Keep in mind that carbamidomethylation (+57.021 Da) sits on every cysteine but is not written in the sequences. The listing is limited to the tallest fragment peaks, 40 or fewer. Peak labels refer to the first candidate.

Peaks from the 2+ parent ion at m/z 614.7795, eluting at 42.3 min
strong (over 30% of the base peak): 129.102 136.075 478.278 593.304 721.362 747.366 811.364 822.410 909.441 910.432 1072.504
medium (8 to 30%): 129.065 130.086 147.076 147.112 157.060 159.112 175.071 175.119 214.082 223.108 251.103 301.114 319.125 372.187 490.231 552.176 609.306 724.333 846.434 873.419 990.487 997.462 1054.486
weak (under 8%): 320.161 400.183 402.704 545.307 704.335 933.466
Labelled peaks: 147.112 y1, 609.306 y4, 724.333 y5, 811.364 y6, 910.432 y7, 997.462 y8, 1054.486 y9, 175.071 b2, 319.125 b4, 129.102 y1-H2O, 130.086 y1-NH3, 545.307 y4-CH4SO, 747.366 y6-CH4SO, 846.434 y7-CH4SO, 933.466 y8-CH4SO, 490.231 y8-H2O^2, 990.487 y9-CH4SO, 157.060 b2-H2O, 214.082 b3-H2O, 301.114 b4-H2O, 400.183 b5-H2O, 147.076 a2, 552.176 internal SDM(+15.99)W(+15.99)
Candidate: SSGSVSDM(+15.99)W(+15.99)IK - favoured

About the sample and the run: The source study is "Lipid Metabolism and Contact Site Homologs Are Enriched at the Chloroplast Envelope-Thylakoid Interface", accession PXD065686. The sample originates from Lathyrus oleraceus. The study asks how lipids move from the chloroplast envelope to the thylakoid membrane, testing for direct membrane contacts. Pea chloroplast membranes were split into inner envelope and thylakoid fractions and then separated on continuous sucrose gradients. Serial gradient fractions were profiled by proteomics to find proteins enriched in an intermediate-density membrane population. The sample: material: chloroplast membrane fraction; extract: sucrose gradient membrane fraction, in-gel tryptic digest. Proteolysis was carried out with trypsin. Instrument of acquisition: Orbitrap Eclipse.